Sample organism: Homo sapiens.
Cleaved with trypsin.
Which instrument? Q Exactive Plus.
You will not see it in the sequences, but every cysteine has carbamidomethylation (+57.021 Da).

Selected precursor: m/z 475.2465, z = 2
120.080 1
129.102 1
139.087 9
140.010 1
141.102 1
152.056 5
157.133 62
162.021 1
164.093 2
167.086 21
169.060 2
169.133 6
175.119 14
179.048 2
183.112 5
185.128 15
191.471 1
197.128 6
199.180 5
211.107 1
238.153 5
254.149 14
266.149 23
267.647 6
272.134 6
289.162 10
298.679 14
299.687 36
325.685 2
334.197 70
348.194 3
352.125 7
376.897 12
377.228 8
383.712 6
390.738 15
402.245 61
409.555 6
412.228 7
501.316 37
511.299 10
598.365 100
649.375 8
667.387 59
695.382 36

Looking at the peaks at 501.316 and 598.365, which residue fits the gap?
Gap 97.049: proline (P), residue mass 97.053.

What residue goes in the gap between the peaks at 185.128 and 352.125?
Subtraction gives 166.997, which matches the residue mass of serine (S) with phosphorylation (166.998).

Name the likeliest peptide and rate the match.
AIS(ph)PVLNR
Assignment confidence: 0.99
Alternative assignments: none found

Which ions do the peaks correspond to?
175.119  y1
289.162  y2
402.245  y3
501.316  y4
598.365  y5
299.687  y5++
185.128  b2
352.125  b3
272.134  y2-NH3
667.387  y6-H3PO4
334.197  y6-H3PO4++
390.738  y7-H3PO4++
254.149  b3-H3PO4
157.133  a2
169.133  int. PV-CO
197.128  int. PV

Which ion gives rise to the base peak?
The ion y5 accounts for m/z 598.365: the last 5 residues (PVLNR), charge 1+.

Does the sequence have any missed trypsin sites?
None.